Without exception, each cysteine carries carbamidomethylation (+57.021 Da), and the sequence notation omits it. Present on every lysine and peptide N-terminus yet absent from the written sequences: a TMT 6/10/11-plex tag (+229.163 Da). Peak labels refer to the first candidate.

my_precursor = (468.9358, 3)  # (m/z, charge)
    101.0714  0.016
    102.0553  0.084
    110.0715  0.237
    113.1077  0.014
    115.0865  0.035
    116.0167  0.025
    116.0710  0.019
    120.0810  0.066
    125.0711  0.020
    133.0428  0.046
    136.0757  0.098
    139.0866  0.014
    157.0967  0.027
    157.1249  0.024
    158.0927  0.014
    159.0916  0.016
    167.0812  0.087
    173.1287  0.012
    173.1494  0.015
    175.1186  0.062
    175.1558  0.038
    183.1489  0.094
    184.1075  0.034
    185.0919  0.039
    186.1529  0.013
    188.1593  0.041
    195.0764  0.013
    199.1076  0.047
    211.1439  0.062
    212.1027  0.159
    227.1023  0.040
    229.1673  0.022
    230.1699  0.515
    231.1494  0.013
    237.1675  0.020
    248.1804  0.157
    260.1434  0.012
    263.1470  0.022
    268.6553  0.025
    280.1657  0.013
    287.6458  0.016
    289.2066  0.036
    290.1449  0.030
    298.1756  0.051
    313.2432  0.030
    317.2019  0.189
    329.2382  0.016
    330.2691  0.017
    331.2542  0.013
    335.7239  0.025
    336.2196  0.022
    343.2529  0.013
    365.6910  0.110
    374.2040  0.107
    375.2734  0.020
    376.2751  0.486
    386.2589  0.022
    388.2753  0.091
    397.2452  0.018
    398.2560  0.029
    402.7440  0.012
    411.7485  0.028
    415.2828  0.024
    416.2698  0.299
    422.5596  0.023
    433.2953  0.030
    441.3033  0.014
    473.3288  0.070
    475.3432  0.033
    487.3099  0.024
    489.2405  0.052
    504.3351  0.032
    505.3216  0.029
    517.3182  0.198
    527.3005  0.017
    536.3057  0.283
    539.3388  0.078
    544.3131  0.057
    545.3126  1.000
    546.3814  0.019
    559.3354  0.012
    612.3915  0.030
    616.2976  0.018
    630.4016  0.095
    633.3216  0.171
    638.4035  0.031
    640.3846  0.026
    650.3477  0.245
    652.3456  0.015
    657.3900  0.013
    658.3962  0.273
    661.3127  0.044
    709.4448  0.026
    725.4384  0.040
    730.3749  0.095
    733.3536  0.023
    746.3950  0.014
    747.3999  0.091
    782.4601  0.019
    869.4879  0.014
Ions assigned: 376.2751 = y(1); 536.3057 = y(2); 268.6553 = y(2)²⁺; 650.3477 = y(3); 747.3999 = y(4); 374.2040 = y(4)²⁺; 317.2019 = b(1); 416.2698 = b(2); 545.3126 = b(3); 658.3962 = b(4); 869.4879 = b(6); 260.1434 = y(2)-NH3²⁺; 633.3216 = y(3)-NH3; 730.3749 = y(4)-NH3; 365.6910 = y(4)-NH3²⁺; 398.2560 = b(2)-H2O; 527.3005 = b(3)-H2O; 640.3846 = b(4)-H2O; 289.2066 = a(1); 388.2753 = a(2); 517.3182 = a(3); 630.4016 = a(4); 183.1489 = LP-CO internal; 184.1075 = PN-CO internal; 211.1439 = LP internal; 212.1027 = PN internal; 102.0553 = Imm-E; 133.0428 = Imm-C(cam); 230.1699 = intact tag
Matches:
* SVELPNCK | 99%
Modifications: only the fixed ones; Calculated mass: 1403.7848 Da; Precursor mass error: +0.5 ppm; Intensity explained: 67%; Backbone bonds with an ion: 7 of 7; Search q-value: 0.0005; Organism: Bos taurus; Observed mass: 1403.786 Da; Order not fixed by the main ion series: none

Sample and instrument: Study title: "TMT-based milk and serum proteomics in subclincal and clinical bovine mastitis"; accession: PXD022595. Origin (species): Bos taurus. Conditions of this sample: material: serum. The protein sample was treated with trypsin for digestion. The instrument used was Q Exactive.